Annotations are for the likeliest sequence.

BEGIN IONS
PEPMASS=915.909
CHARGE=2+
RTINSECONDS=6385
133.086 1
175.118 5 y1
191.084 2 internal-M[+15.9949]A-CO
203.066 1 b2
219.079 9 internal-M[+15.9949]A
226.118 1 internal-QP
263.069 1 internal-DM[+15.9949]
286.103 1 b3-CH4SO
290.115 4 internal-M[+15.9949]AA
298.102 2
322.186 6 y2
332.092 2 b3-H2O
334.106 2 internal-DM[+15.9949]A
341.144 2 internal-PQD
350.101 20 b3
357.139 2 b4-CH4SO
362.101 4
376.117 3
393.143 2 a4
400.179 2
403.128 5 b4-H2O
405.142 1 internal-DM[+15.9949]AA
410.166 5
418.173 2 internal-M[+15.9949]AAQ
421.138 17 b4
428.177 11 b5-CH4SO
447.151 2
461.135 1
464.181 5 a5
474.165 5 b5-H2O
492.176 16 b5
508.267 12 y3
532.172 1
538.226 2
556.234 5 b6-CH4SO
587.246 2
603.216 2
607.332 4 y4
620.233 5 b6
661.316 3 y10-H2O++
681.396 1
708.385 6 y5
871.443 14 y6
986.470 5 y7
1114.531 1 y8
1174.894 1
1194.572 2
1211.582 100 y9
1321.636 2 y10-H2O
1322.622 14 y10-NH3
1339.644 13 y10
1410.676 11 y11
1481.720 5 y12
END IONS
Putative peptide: SDM[+15.9949]AAQPQDYTVWFR
Confidence in the match: near certain, 99%
Theoretical neutral mass: 1829.8043 Da; Share of listed intensity explained: 91%; Cleavages seen: 13 of 14; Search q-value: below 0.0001; Observed mass: 1829.803 Da

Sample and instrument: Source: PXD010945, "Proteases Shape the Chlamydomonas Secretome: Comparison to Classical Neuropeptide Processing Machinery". Taxon: Chlamydomonas reinhardtii. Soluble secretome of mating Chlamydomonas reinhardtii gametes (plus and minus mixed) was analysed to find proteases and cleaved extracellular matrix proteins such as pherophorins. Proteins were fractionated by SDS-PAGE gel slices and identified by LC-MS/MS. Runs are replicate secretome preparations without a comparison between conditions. Experimental condition: material: soluble secretome of mating gametes; extract: SDS-PAGE gel slice, tryptic digest. Protein cleavage by trypsin. Instrument used: Orbitrap Fusion.